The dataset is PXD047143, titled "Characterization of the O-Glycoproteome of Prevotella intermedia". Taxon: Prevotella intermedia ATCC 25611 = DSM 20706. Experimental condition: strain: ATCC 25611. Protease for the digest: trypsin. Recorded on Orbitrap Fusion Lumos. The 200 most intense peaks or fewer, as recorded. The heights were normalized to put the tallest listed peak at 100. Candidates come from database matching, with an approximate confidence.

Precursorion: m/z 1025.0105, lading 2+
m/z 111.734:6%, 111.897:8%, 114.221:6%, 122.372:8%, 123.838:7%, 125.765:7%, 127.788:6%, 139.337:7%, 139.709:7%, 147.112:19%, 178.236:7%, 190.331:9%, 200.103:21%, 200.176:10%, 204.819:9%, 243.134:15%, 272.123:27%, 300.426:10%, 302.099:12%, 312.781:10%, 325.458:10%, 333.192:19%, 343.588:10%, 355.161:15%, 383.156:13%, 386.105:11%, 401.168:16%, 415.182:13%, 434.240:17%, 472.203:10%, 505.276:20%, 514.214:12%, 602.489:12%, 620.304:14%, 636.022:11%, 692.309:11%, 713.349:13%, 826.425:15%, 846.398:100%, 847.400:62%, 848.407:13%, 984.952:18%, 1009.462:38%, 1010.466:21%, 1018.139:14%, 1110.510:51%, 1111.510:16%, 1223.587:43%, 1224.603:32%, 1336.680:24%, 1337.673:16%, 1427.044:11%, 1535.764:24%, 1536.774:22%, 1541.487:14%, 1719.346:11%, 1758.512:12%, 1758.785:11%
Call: IEN[Deamidated]GVAQLLTYPEDATWK
Certainty: confident, 98%
Other possibilities: none close
PTMs: deamidation on N3 | Molecular formula: C93H141N21O31 | Theoretical neutral mass: 2048.0102 Da | Backbone bonds with an ion: 13 of 17 | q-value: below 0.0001 | Neutral mass: 2048.006 Da | Residues the ladder does not order: I1-E2, N3-G4, A6-Q7, P12-E13
Annotation:
147.112 → y1
333.192 → y2
434.240 → y3
505.276 → y4
620.304 → y5
846.398 → y7
1009.462 → y8
1110.510 → y9
1223.587 → y10
1336.680 → y11
1535.764 → y13
243.134 → b2
415.182 → b4
713.349 → b7
826.425 → b8
200.103 → int. AQ
272.123 → int. N[Deamidated]GV
302.099 → int. EN[Deamidated]G
401.168 → int. EN[Deamidated]GV
514.214 → int. PEDAT
847.400 → y7 M+1
848.407 → y7 M+2
1010.466 → y8 M+1
1111.510 → y9 M+1
1337.673 → y11 M+1
1536.774 → y13 M+1